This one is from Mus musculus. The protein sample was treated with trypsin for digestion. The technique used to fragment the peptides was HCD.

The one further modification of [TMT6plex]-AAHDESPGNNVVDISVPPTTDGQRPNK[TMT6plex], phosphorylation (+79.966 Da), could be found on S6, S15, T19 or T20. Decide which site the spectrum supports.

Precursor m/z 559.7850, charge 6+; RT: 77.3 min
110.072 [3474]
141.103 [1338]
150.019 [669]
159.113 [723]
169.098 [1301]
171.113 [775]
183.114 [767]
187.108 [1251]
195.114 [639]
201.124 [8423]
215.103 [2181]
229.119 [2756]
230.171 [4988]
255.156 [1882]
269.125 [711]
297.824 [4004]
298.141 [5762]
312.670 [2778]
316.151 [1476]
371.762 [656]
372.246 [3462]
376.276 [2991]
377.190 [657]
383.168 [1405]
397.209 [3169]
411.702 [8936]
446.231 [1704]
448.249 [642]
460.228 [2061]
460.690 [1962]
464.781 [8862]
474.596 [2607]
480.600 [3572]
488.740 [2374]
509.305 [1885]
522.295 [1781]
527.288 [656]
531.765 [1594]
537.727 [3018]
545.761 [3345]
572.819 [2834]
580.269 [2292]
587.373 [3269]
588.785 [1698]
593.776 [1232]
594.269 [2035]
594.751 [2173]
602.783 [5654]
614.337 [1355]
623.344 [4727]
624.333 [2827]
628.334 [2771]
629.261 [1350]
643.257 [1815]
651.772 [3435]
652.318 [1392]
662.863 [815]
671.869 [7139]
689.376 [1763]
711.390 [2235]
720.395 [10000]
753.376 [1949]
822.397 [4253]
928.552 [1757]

The position is S6, as in [TMT6plex]-AAHDES[Phospho]PGNNVVDISVPPTTDGQRPNK[TMT6plex]. Putting the modification on S6 matches b(8)++ at 537.727, b(9)++ at 594.751 and b(10)++ at 651.772; putting it on S15 does not. The site that agrees with y(9)++ at 623.344, y(10)++ at 671.869 and y(11)++ at 720.395 is S6 and not T19. y(9)++ at 623.344, y(10)++ at 671.869 and y(11)++ at 720.395 can be matched with the modification on S6, but not with it on T20.

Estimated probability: 99%
Labelled peaks: 110.072 = imm H, 159.113 = SV-CO internal, 169.098 = SV-H2O internal, 183.114 = IS-H2O internal, 187.108 = SV internal, 195.114 = PP internal, 201.124 = IS internal, 215.103 = VD internal, 229.119 = DI internal, 230.171 = tag ion, 255.156 = b(3)++, 269.125 = PGN internal, 298.141 = DIS-H2O internal, 312.670 = b(4)++, 316.151 = DIS internal, 372.246 = b(2), 376.276 = y(1), 377.190 = b(5)++, 383.168 = PGNN internal, 397.209 = PPTT internal, 411.702 = b(6)-H3PO4++, 448.249 = y(10)+++, 460.228 = b(7)-H3PO4++, 460.690 = b(6)++, 464.781 = y(6)++, 480.600 = y(11)+++, 488.740 = b(8)-H3PO4++, 509.305 = b(3), 522.295 = y(7)++, 537.727 = b(8)++, 545.761 = b(9)-H3PO4++, 572.819 = y(8)++, 587.373 = y(3), 594.751 = b(9)++, 602.783 = b(10)-H3PO4++, 614.337 = y(9)-H2O++, 623.344 = y(9)++, 624.333 = b(4), 643.257 = b(10)-NH3++, 651.772 = b(10)++, 652.318 = b(11)-H3PO4++, 662.863 = y(10)-H2O++, 671.869 = y(10)++, 711.390 = y(11)-H2O++, 720.395 = y(11)++, 753.376 = b(5), 822.397 = b(6)-H3PO4, 928.552 = y(6)